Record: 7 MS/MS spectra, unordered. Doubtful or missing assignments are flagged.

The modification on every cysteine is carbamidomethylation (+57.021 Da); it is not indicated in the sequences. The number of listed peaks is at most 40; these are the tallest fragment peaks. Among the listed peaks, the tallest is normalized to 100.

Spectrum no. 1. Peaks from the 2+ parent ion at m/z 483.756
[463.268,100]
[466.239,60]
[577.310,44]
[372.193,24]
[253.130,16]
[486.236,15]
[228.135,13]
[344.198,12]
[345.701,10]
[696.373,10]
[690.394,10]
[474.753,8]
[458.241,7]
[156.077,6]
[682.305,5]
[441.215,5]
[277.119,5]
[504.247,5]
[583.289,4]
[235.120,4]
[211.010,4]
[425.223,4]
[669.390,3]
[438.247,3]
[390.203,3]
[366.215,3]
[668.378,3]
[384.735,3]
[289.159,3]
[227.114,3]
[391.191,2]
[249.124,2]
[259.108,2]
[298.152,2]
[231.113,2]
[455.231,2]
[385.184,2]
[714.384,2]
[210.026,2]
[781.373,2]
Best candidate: EFINPLPH
Assignment confidence: 0.99
Fragment assignments:
156.077  y1
228.135  internal IN
235.120  y2-H2O
249.124  a2
253.130  y2
259.108  b2-H2O
277.119  b2
289.159  y5++
345.701  y6++
366.215  y3
372.193  b3-H2O
390.203  b3
463.268  y4
474.753  parent-H2O++
486.236  b4-H2O
504.247  b4
577.310  y5
583.289  b5-H2O
690.394  y6
696.373  b6-H2O
714.384  b6

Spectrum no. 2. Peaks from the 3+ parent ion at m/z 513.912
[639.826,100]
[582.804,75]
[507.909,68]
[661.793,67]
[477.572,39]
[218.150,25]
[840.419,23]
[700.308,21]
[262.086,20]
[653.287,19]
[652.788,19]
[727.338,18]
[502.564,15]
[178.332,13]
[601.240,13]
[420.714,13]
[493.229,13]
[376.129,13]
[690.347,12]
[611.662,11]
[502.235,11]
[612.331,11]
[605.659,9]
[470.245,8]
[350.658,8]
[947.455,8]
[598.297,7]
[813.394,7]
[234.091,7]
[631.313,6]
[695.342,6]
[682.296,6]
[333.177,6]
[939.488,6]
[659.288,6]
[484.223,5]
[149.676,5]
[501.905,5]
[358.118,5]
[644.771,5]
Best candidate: CTNPQVIEQHDAK
Assignment confidence: 0.99
Fragment assignments:
218.150  y2
234.091  a2
262.086  b2
333.177  y3
358.118  b3-H2O
376.129  b3
420.714  y7++
507.909  parent-H2O+++
582.804  y10++
598.297  y5
601.240  b5
631.313  y11-NH3++
639.826  y11++
652.788  b11-H2O++
653.287  b11-NH3++
661.793  b11++
682.296  b6-H2O
690.347  y12++
700.308  b6
727.338  y6
813.394  b7
840.419  y7
939.488  y8

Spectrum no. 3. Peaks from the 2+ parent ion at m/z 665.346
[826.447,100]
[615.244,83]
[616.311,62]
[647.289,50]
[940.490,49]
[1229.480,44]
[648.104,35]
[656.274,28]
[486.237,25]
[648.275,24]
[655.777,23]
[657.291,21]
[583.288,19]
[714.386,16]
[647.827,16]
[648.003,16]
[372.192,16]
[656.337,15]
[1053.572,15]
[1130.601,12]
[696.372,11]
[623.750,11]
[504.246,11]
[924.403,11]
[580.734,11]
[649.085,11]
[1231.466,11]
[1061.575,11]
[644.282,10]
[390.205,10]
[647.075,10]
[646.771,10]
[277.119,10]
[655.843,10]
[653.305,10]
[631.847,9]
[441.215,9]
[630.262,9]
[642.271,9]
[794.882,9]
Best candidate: EFINPLPHISY
Assignment confidence: 0.99
Fragment assignments:
277.119  b2
372.192  b3-H2O
390.205  b3
486.237  b4-H2O
504.246  b4
583.288  b5-H2O
616.311  y5
656.337  parent-H2O++
696.372  b6-H2O
714.386  b6
826.447  y7
940.490  y8
1053.572  y9
1061.575  b9
1130.601  b10-H2O

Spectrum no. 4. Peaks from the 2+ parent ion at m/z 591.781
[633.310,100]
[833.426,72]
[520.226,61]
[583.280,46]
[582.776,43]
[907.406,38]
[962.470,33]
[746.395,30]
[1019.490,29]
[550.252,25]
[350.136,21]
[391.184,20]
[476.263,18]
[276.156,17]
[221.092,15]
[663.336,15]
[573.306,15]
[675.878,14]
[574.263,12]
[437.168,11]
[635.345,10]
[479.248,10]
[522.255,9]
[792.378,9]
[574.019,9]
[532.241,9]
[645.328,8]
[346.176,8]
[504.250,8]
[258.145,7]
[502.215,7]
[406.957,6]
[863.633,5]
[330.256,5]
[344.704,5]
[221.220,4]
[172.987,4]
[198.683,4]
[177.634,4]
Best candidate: YGESLIEDEK
Assignment confidence: 0.99
Fragment assignments:
221.092  b2
258.145  y2-H2O
276.156  y2
350.136  b3
391.184  y3
437.168  b4
502.215  y4-H2O
520.226  y4
522.255  a5
532.241  b5-H2O
550.252  b5
582.776  parent-H2O++
583.280  parent-H2O++ isotope
633.310  y5
635.345  a6
645.328  b6-H2O
663.336  b6
746.395  y6
792.378  b7
833.426  y7
907.406  b8
962.470  y8
1019.490  y9

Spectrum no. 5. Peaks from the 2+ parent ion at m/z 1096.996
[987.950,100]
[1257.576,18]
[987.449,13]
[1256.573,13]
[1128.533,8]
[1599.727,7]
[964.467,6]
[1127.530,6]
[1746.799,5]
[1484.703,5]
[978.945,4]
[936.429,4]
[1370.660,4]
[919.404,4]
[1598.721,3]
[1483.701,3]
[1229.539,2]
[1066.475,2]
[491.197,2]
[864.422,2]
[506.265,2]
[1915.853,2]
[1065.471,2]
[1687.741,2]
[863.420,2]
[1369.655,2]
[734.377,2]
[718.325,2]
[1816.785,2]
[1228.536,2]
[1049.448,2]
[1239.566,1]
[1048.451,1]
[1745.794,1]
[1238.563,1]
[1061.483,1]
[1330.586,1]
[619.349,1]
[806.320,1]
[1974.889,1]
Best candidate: AFPMFDN(deam)IEYTEDIEVMK
Assignment confidence: 0.45
Fragment assignments:
506.265  y4
619.349  y5
734.377  y6
806.320  b7-H2O
863.420  y7
864.422  y7 isotope
919.404  b8-H2O
964.467  y8
978.945  y16-H2O++
987.950  y16++
1048.451  b9-H2O
1049.448  b9-NH3
1061.483  y17++
1066.475  b9
1127.530  y9
1229.539  b10
1238.563  y10-H2O
1239.566  y10-NH3
1256.573  y10
1257.576  y10 isotope
1330.586  b11
1369.655  y11
1484.703  y12
1599.727  y13
1687.741  b14
1746.799  y14
1816.785  b15
1915.853  b16
1974.889  y16

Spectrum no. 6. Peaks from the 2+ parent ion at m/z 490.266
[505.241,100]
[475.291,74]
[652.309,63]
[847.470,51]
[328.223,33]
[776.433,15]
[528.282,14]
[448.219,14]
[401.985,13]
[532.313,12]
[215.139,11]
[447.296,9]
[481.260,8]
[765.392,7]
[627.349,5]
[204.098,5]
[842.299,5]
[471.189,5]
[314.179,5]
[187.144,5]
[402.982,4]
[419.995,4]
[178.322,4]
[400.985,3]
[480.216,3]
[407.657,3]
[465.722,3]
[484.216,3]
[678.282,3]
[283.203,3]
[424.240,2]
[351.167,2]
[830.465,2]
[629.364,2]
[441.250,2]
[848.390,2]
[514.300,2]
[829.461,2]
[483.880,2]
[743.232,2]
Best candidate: TLLFGPFAN
Assignment confidence: 0.99
Fragment assignments:
187.144  a2
204.098  y2
215.139  b2
328.223  b3
351.167  y3
447.296  a4
448.219  y4
475.291  b4
481.260  parent-H2O++
505.241  y5
514.300  b5-H2O
532.313  b5
629.364  b6
652.309  y6
765.392  y7
776.433  b7
829.461  b8-H2O
847.470  b8

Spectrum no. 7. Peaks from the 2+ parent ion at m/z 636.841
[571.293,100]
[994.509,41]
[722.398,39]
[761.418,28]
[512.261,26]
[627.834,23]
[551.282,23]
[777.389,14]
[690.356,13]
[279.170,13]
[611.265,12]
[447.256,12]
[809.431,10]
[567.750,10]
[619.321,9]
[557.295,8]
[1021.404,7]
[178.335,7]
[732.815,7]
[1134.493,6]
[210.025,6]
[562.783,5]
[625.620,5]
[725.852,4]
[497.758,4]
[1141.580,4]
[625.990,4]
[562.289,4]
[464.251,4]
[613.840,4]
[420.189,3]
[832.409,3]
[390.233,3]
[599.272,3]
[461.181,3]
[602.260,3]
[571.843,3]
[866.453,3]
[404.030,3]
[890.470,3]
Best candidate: HLGGFPISGQFL
Assignment confidence: 0.99
Fragment assignments:
279.170  y2
420.189  internal SGQF
464.251  y4
497.758  b10++
512.261  b5
551.282  y5
562.289  b11-H2O++
562.783  b11-NH3++
571.293  b11++
627.834  parent-H2O++
722.398  b7
761.418  y7
809.431  b8
866.453  b9
890.470  y8-H2O
994.509  b10
1141.580  b11

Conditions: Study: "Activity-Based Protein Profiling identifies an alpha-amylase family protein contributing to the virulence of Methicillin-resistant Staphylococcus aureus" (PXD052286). The sample originates from Staphylococcus aureus. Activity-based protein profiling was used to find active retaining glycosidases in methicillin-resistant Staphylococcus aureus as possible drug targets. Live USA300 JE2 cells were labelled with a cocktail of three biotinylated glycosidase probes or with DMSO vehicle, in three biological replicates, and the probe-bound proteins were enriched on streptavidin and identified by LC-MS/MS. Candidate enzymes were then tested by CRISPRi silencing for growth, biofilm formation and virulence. Live cells labelled with biotinylated probes (2 µM) or DMSO, lysed in RIPA, streptavidin enrichment, on-bead trypsin digestion, C18 cleanup; nanoLC C18 60 min gradient, Orbitrap Exploris 480 DDA Top20; Proteome Discoverer 2.5. The sample: strain: USA300 JE2; material: cells; medium: tryptic soy agar with 100 mM MgCl2; time: 24 h growth; extract: streptavidin enrichment of probe-labelled proteins. Proteins were digested with trypsin. These are CID spectra.